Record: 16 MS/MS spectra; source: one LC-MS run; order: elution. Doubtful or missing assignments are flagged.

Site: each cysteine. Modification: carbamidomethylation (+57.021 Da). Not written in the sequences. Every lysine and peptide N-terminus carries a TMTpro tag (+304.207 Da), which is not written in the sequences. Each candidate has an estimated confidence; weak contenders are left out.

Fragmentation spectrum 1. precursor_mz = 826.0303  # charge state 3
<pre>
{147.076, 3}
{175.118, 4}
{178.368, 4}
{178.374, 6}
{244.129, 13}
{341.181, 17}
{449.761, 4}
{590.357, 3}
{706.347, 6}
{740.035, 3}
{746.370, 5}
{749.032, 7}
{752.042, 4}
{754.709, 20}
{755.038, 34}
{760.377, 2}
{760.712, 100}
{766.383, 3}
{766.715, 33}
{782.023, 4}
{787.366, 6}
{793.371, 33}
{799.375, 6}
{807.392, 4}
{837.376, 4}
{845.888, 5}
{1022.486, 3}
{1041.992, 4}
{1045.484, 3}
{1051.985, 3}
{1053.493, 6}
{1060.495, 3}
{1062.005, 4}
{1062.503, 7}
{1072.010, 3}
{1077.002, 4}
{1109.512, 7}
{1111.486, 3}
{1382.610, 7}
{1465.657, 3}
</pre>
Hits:
#1 ERS[Phospho]RT[Phospho]GSESSQTGASATSGR - possible
#2 ERS[Phospho]RTGS[Phospho]ESSQTGASATSGR - unlikely
#3 ERSRT[Phospho]GS[Phospho]ESSQTGASATSGR - unlikely
Same sequence; the site is what is uncertain.
Species: Mus musculus
Assigned peaks for the first candidate:
175.118	y1
590.357	b2
706.347	y8
793.371	prec-H3PO4+++
807.392	y9
1022.486	y11
1109.512	y12
1382.610	y15
1465.657	y16-H3PO4

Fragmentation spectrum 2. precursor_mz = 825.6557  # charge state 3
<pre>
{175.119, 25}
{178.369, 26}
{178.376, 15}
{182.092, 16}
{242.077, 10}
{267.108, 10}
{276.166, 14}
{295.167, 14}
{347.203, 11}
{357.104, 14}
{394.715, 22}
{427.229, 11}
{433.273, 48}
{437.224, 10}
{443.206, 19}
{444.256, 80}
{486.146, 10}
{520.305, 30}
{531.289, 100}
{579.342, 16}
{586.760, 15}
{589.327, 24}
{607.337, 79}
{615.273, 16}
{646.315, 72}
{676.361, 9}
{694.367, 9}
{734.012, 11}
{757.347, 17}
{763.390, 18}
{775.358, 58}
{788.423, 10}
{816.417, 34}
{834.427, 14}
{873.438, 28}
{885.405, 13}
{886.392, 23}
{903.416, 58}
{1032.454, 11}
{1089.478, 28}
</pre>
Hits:
#1 QSSSS[Phospho]AGDS[Phospho]DGEQEDSPATR - probable
#2 QSSS[Phospho]SAGDS[Phospho]DGEQEDSPATR - unlikely
Same sequence; the site is what is uncertain.
Error: +0.3 ppm; Species: Mus musculus
Assigned peaks for the first candidate:
175.119	y1
276.166	y2
347.203	y3
427.229	y4-NH3
433.273	b1
443.206	y8-H2O++
444.256	y4
520.305	b2
531.289	y5
579.342	a3
589.327	b3-H2O
607.337	b3
646.315	y6
676.361	b4-H2O
694.367	b4
757.347	y7-H2O
763.390	b5-H3PO4
775.358	y7
834.427	b6-H3PO4
885.405	y8-H2O
886.392	y8-NH3
903.416	y8
1032.454	y9
1089.478	y10

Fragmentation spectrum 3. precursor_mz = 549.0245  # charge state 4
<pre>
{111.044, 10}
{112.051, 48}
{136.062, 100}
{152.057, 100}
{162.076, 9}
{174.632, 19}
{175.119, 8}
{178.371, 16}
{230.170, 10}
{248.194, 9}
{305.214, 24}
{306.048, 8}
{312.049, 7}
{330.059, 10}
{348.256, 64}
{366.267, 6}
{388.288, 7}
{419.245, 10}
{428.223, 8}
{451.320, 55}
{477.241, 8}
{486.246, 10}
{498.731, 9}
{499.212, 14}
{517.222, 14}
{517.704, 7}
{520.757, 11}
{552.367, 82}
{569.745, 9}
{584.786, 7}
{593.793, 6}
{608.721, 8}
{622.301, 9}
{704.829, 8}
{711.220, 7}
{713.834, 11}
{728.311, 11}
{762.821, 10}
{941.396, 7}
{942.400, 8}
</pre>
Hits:
#1 ASS[Phospho]HSSQSQGGGSVTK - unlikely
#2 AS[Phospho]SHSSQSQGGGSVTK - unlikely
#3 ASSHS[Phospho]SQSQGGGSVTK - unlikely
#4 ASSHSS[Phospho]QSQGGGSVTK - unlikely
Same sequence; the site is what is uncertain.
Species: Mus musculus
Assigned peaks for the first candidate:
305.214	cleaved tag
348.256	a1
451.320	y1
486.246	b7-H3PO4++
552.367	y2
569.745	b8-H2O++
593.793	b9-H3PO4++
622.301	b10-H3PO4++
728.311	b12++
762.821	b13-H2O++
941.396	b6

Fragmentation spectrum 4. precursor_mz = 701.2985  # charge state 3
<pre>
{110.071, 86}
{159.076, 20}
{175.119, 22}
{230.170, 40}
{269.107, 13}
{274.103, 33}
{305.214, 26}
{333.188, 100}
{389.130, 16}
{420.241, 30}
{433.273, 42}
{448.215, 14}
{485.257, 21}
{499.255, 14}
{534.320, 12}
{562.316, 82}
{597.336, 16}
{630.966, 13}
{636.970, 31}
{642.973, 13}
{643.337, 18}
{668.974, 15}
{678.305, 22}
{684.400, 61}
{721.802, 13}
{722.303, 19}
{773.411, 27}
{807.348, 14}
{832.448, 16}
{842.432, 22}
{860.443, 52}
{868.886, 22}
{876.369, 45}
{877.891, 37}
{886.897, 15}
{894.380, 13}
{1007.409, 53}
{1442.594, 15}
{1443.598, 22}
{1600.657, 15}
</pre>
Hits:
#1 QEPGGSHMS[Phospho]ETEDTGR - confident
Error: -0.4 ppm; Species: Mus musculus
Assigned peaks:
110.071	H immonium
159.076	int TG
175.119	y1
269.107	int HM
274.103	int DTG
305.214	cleaved tag
333.188	y3
433.273	b1
448.215	y4
499.255	b7++
534.320	a2
562.316	b2
678.305	y6
721.802	y14-H3PO4++
722.303	y14-H3PO4++ M+1
773.411	b5
807.348	y7
832.448	a6
842.432	b6-H2O
860.443	b6
876.369	y8-H3PO4
886.897	b14-H3PO4++
1007.409	y9-H3PO4
1442.594	y14-H3PO4
1443.598	y14-H3PO4 M+1

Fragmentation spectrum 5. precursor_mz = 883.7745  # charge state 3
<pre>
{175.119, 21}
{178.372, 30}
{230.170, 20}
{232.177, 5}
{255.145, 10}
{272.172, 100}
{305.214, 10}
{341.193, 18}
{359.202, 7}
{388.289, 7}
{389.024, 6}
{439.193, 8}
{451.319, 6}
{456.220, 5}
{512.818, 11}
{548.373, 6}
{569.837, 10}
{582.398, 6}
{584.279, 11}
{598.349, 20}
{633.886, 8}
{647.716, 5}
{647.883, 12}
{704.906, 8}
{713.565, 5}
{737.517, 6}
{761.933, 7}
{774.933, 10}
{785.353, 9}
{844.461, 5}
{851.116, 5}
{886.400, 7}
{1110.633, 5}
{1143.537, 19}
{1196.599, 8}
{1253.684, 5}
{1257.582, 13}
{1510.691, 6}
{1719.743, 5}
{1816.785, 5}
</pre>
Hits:
#1 KGTENGVNGTVTSNGADS[Phospho]PR - confident
Error: -1.3 ppm; Species: Mus musculus
Assigned peaks:
175.119	y1
255.145	y2-NH3
272.172	y2
305.214	cleaved tag
341.193	y3-H3PO4
456.220	y4-H3PO4
512.818	b4++
569.837	b5++
584.279	y6-H3PO4
598.349	b6++
647.883	b7++
704.906	b8++
737.517	b1
774.933	b10-H2O++
785.353	y8-H3PO4
851.116	prec-H3PO4+++
886.400	y9-H3PO4
1143.537	y12-H3PO4
1257.582	y13-H3PO4

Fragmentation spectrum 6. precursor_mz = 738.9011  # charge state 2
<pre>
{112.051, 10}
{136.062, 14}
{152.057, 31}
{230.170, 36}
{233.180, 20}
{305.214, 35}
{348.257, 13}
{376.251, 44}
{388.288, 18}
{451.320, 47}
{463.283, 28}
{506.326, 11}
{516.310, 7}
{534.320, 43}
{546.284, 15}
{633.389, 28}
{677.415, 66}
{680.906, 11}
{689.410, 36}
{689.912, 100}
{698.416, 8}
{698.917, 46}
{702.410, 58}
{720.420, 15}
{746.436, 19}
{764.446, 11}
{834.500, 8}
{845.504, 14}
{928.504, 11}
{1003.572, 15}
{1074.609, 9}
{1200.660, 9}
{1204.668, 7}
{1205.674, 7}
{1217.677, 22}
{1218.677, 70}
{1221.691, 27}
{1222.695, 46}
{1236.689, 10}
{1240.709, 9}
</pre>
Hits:
#1 ASAVS[Phospho]PEK - confident
Error: -0.4 ppm; Species: Mus musculus
Assigned peaks:
305.214	cleaved tag
348.257	a1
376.251	b1
451.320	y1
463.283	b2
506.326	a3
516.310	b3-H2O
534.320	b3
633.389	b4
677.415	y3
689.912	prec-H3PO4++
702.410	b5-H3PO4
746.436	y4-H3PO4
845.504	y5-H3PO4
928.504	b7-H3PO4
1003.572	y7-H3PO4

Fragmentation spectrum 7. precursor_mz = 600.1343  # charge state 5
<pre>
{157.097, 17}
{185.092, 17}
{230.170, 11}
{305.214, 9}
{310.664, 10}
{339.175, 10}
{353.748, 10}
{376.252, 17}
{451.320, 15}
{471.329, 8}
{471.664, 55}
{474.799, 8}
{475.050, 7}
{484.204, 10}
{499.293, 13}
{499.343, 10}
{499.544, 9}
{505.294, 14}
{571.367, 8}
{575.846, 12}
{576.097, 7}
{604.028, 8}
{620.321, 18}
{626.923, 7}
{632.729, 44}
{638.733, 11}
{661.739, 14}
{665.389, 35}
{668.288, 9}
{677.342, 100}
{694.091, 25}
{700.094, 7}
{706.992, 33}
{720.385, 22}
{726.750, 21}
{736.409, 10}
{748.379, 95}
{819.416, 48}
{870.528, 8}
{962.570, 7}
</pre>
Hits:
#1 AEDGAAPS[Phospho]PSSETPKKK - possible
#2 AEDGAAPSPSSET[Phospho]PKKK - unlikely
#3 AEDGAAPSPSS[Phospho]ETPKKK - unlikely
#4 AEDGAAPSPS[Phospho]SETPKKK - unlikely
Same sequence; the site is what is uncertain.
Species: Mus musculus
Assigned peaks for the first candidate:
157.097	int PS-CO
185.092	int PS
305.214	cleaved tag
376.252	b1
451.320	y1
471.664	y4+++
505.294	b2
620.321	b3
638.733	y9+++
677.342	b4
706.992	y4++
720.385	a5
726.750	y11+++
748.379	b5
819.416	b6

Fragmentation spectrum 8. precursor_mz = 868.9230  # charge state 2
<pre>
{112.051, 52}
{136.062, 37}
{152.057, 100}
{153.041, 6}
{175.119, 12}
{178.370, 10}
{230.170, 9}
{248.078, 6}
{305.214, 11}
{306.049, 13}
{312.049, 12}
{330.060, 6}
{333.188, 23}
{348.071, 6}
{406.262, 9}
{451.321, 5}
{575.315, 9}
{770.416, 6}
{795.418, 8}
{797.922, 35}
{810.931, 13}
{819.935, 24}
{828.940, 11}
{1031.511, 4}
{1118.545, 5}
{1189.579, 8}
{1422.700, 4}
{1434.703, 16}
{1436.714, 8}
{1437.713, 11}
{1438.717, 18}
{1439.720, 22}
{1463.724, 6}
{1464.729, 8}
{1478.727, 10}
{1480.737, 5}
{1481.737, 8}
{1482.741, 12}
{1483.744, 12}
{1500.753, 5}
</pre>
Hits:
#1 TASGSSVTS[Phospho]LEGTR - possible
#2 TASGSSVT[Phospho]SLEGTR - unlikely
#3 TAS[Phospho]GSSVTSLEGTR - unlikely
#4 TASGS[Phospho]SVTSLEGTR - unlikely
Same sequence; the site is what is uncertain.
Species: Mus musculus
Assigned peaks for the first candidate:
175.119	y1
305.214	cleaved tag
333.188	y3
406.262	b1
575.315	y5
795.418	b6
819.935	prec-H3PO4++

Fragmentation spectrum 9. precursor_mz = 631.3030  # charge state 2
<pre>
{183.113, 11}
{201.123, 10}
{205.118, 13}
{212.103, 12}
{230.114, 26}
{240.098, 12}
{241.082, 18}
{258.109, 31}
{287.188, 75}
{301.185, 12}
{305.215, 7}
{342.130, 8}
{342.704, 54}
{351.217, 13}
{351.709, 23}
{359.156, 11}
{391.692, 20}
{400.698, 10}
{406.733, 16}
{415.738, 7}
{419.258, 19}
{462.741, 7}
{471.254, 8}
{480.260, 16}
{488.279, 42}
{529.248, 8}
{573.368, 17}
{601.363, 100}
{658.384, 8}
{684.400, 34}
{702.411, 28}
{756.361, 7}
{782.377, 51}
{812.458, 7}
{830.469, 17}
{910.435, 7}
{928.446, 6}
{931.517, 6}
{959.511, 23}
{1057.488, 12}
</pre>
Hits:
#1 NS[Phospho]LTQEVS - confident
Error: -0.7 ppm; Species: Mus musculus
Assigned peaks:
205.118	y2
305.215	cleaved tag
359.156	int TQE
419.258	b1
488.279	b2-H3PO4
601.363	b3-H3PO4
702.411	b4-H3PO4
782.377	b4-H2O
830.469	b5-H3PO4
910.435	b5-H2O
928.446	b5
959.511	b6-H3PO4
1057.488	b6

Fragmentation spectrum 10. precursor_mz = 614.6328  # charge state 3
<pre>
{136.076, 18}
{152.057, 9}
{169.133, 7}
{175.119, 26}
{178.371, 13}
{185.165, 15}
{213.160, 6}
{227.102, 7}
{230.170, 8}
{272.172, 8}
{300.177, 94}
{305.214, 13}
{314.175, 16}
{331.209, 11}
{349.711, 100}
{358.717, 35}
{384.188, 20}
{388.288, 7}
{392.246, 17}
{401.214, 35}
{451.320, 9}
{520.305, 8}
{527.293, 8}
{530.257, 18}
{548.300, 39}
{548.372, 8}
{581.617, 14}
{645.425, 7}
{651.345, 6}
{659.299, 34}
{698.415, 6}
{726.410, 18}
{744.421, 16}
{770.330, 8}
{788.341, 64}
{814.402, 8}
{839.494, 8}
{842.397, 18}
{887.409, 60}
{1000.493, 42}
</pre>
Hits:
#1 SSS[Phospho]PVLVEEEPER - likely
#2 SS[Phospho]SPVLVEEEPER - unlikely
Same sequence; the site is what is uncertain.
Species: Mus musculus
Assigned peaks for the first candidate:
175.119	y1
185.165	int VL-CO
213.160	int VL
227.102	int EP
305.214	cleaved tag
384.188	y3-NH3
392.246	b1
401.214	y3
530.257	y4
548.300	b3-H3PO4
659.299	y5
744.421	b5-H3PO4
770.330	y6-H2O
788.341	y6
814.402	a5
842.397	b5
887.409	y7
1000.493	y8

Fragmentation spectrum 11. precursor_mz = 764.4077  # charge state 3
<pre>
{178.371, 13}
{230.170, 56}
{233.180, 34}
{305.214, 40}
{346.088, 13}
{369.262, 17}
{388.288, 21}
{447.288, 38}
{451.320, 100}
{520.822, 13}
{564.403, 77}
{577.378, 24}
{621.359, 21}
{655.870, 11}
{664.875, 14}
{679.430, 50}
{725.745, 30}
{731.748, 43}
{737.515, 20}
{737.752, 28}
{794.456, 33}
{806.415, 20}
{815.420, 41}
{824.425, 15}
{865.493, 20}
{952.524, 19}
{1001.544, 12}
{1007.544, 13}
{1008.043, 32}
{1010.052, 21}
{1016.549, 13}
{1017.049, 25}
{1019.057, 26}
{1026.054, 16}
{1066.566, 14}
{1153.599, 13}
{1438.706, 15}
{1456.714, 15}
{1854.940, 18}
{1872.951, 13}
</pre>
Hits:
#1 KSS[Phospho]FSNSADDIK - probable
#2 KS[Phospho]SFSNSADDIK - unlikely
Same sequence; the site is what is uncertain.
Error: -0.7 ppm; Species: Mus musculus
Assigned peaks for the first candidate:
305.214	cleaved tag
369.262	b1++
447.288	b3-H3PO4++
451.320	y1
520.822	b4-H3PO4++
564.403	y2
621.359	b6-H3PO4++
664.875	b7-H3PO4++
679.430	y3
731.748	prec-H3PO4+++
737.515	b1
794.456	y4
815.420	b10-H3PO4++
865.493	y5
952.524	y6
1066.566	y7
1153.599	y8
1456.714	y11-H3PO4

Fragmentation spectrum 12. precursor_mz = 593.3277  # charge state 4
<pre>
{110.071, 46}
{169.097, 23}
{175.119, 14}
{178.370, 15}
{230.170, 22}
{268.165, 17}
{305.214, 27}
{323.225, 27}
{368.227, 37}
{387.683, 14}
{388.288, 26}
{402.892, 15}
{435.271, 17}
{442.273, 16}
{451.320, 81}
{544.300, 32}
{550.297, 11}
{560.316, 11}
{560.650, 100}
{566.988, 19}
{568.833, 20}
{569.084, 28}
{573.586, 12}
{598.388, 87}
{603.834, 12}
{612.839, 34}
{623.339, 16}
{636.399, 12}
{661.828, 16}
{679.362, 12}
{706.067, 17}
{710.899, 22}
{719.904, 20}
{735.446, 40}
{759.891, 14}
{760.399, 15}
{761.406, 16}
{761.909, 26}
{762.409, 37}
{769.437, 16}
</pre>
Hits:
#1 S[Phospho]SSEDKITVHFK - possible
#2 SS[Phospho]SEDKITVHFK - unlikely
#3 SSS[Phospho]EDKITVHFK - unlikely
Same sequence; the site is what is uncertain.
Species: Mus musculus
Assigned peaks for the first candidate:
110.071	H immonium
305.214	cleaved tag
368.227	y3++
451.320	y1
568.833	prec-H3PO4++++
569.084	prec-H3PO4++++ M+1
598.388	y2
612.839	b6-H3PO4++
661.828	b6++
719.904	b8-H3PO4++
735.446	y3
759.891	b8-H2O++
760.399	b8-H2O++ M+1
769.437	b9-H3PO4++

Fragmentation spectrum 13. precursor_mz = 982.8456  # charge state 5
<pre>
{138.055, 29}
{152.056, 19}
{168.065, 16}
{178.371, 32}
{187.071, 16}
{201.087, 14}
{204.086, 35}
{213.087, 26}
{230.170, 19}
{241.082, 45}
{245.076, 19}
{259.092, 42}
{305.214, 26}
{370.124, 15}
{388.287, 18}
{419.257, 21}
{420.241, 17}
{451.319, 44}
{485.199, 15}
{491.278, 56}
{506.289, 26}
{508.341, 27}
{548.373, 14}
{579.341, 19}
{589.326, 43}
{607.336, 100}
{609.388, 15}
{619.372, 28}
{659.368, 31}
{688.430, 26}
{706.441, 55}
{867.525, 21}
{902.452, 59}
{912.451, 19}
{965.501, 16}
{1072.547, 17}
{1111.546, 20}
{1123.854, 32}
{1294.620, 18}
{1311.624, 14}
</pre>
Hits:
#1 NSTPS[Phospho]EPDSGQGPPAEEEEGEEEAAKEEAEAQGVRDHESL - likely
#2 NSTPSEPDS[Phospho]GQGPPAEEEEGEEEAAKEEAEAQGVRDHESL - unlikely
Same sequence; the site is what is uncertain.
Species: Mus musculus
Assigned peaks for the first candidate:
305.214	cleaved tag
419.257	b1
485.199	int PDSGQ
506.289	b2
579.341	a3
589.326	b3-H2O
607.336	b3
902.452	b6-H3PO4
912.451	y8
1072.547	y17++
1111.546	y10
1123.854	y28+++
1294.620	y21++
1311.624	y12

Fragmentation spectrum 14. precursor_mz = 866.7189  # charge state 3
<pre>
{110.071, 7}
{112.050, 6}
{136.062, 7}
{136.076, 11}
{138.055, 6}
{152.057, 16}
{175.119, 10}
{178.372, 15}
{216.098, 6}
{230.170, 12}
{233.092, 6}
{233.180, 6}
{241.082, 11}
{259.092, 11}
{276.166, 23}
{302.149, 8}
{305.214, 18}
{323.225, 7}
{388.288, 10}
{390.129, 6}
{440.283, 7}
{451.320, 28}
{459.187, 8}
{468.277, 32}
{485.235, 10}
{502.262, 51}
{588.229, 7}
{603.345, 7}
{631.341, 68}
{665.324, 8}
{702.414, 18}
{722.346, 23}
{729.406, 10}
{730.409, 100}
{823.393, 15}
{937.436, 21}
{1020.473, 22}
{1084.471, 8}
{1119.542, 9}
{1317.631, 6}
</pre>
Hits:
#1 YYVPS[Phospho]YEEVM[Oxidation]NTGYPETR - probable
Error: -0.3 ppm; Species: Mus musculus
Assigned peaks:
136.076	Y immonium
175.119	y1
216.098	int NT
241.082	int EE-H2O
259.092	int EE
276.166	y2
305.214	cleaved tag
440.283	a1
468.277	b1
485.235	y4-NH3
502.262	y4
603.345	a2
631.341	b2
665.324	y5
702.414	a3
722.346	y6
730.409	b3
823.393	y7
937.436	y8
1020.473	y9-CH4SO
1084.471	y9
1119.542	y10-CH4SO
1317.631	b8-H3PO4

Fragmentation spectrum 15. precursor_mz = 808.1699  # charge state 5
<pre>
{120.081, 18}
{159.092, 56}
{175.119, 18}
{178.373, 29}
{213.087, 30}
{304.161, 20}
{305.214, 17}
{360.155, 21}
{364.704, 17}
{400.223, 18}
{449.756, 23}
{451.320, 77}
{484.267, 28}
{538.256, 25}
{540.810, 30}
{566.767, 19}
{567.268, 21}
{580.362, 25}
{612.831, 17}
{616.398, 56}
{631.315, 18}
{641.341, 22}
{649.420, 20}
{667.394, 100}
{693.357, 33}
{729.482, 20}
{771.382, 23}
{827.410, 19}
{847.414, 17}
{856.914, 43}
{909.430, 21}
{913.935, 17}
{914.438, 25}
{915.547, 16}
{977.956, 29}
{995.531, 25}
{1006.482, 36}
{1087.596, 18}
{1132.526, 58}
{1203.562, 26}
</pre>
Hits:
#1 ASAGHAVS[Phospho]ITQDDGGADDWETDPDFVNDVSEK - probable
Error: -0.3 ppm; Species: Mus musculus
Assigned peaks:
120.081	F immonium
159.092	W immonium
213.087	int DP
305.214	cleaved tag
360.155	int PDF
364.704	b5++
400.223	b6++
449.756	b7++
451.320	y1
484.267	b8-H3PO4++
540.810	b9-H3PO4++
580.362	y2
612.831	y8-NH3++
631.315	b10-H2O++
667.394	y3
827.410	b15-H3PO4++
977.956	b18-H3PO4++
995.531	y6

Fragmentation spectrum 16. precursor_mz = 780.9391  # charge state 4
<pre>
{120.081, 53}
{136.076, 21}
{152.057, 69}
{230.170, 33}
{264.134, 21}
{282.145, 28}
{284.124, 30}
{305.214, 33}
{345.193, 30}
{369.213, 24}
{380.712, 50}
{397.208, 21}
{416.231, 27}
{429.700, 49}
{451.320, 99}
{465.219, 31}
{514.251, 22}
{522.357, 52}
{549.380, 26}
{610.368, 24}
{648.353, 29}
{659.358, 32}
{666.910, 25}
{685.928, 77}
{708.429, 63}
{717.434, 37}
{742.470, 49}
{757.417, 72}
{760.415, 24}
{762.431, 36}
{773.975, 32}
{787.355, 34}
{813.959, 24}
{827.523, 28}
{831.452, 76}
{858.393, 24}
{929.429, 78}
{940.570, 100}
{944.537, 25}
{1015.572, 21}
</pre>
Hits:
#1 SVS[Phospho]EAALAQPEGLLGTDTLKK - likely
#2 S[Phospho]VSEAALAQPEGLLGTDTLKK - unlikely
Same sequence; the site is what is uncertain.
Species: Mus musculus
Assigned peaks for the first candidate:
284.124	int PEG
305.214	cleaved tag
397.208	int PEGL
451.320	y1
549.380	y4++
685.928	y7++
742.470	y8++
760.415	b5-H3PO4
787.355	b4
827.523	y10++
831.452	b6-H3PO4
858.393	b5
929.429	b6
940.570	y12++
944.537	b7-H3PO4
1015.572	b8-H3PO4

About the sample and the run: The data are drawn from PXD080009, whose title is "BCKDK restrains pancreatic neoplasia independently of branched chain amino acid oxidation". Organism: Mus musculus. Mouse pancreas tissue from a KRAS G12D PanIN model was analysed to study the role of BCKDK and BCKDH complex loss in pancreatic neoplasia. Phosphopeptides were enriched and quantified with TMT 16-plex labelling. Sample conditions: material: pancreas tissue; extract: phosphopeptide enrichment (Fe-NTA). The proteins had been digested by trypsin. The fragmentation method was HCD, and the measurements were made on Orbitrap Fusion Lumos.